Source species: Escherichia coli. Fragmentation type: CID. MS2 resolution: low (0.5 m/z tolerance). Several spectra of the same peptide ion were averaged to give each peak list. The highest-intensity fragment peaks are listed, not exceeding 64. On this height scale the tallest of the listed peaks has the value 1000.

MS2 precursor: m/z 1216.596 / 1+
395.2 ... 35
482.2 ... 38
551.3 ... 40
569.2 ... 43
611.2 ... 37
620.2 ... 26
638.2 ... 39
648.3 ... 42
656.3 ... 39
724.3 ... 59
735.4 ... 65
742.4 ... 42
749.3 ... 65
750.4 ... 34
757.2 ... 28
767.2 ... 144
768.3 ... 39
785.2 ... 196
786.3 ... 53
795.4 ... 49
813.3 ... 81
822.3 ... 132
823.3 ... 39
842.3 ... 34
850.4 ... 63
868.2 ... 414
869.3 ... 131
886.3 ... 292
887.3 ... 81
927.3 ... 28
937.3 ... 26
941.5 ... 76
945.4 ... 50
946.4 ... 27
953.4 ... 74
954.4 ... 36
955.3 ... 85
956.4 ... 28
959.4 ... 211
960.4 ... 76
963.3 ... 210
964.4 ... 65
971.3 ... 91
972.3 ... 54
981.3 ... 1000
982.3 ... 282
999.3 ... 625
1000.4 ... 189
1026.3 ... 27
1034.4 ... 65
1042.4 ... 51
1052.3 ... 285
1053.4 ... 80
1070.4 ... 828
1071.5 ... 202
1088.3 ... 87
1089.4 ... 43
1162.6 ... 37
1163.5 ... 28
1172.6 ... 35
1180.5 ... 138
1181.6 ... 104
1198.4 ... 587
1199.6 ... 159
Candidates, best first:
#1 AWHSSSETIAK (firm, 99%)
Modified residues: none | Molecular formula: C53H81N15O18 | Residues whose order the peaks leave open: A1-W2, S6-E7
Marked peaks: b6-H2O at 638.2, y6 at 648.3, b7-H2O at 767.2, b7-H2O 13C at 768.3, b7 at 785.2, b7 13C at 786.3, y8 at 822.3, y8 13C at 823.3, b8-H2O at 868.2, b8-H2O 13C at 869.3, b8 at 886.3, b8 13C at 887.3, y9 at 959.4, y9 13C at 960.4, a9 at 971.3, b9-H2O at 981.3, b9-H2O 13C at 982.3, b9 at 999.3, b9 13C at 1000.4, b10-H2O at 1052.3, b10-H2O 13C at 1053.4, b10 at 1070.4, b10 13C at 1071.5, parent-H2O at 1198.4